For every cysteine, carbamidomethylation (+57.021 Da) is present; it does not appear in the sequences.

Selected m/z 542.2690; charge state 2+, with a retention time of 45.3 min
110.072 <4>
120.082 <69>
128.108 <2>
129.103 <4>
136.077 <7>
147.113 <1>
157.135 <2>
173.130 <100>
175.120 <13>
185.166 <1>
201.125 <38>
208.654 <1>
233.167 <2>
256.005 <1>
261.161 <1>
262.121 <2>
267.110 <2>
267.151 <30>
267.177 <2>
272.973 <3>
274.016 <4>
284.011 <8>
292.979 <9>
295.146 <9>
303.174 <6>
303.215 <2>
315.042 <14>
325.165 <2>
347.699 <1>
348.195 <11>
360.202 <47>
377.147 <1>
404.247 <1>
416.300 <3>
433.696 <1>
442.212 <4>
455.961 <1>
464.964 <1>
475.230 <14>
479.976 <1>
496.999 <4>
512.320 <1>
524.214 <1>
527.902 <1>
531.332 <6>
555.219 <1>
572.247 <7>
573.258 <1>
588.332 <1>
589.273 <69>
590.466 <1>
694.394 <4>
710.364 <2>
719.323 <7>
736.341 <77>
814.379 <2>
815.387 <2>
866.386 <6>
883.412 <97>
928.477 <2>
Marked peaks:
175.120 → y1 +R
360.202 → y3 +GQ
475.230 → y4 +D
589.273 → y5 +N
736.341 → y6 +F
883.412 → y7 +F
442.212 → y7 2+
201.125 → b2 +SL
348.195 → b3 +F
572.247 → y5-NH3
719.323 → y6-NH3
866.386 → y7-NH3
433.696 → y7-NH3 2+
173.130 → a2
233.167 → internal LF-CO
261.161 → internal LF
262.121 → internal FN
267.151 → internal FF-CO
295.146 → internal FF
377.147 → internal FND
524.214 → internal FFND
120.082 → immonium F
Peptide: SLFFNDGQR
Probability correct: 99%
Not ruled out: nothing close
Mods: none
Chemical formula: C48H70N14O15
Monoisotopic mass: 1082.5145 Da
Error: +8.2 ppm
Share of listed intensity explained: 84%
Backbone bonds with an ion: 6 of 8
Taxon: Homo sapiens
Measured neutral mass: 1082.523 Da
Order not shown by the fragments: S1-L2, G7-Q8

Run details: Sample source (organism): Homo sapiens. Peptides were fragmented with HCD.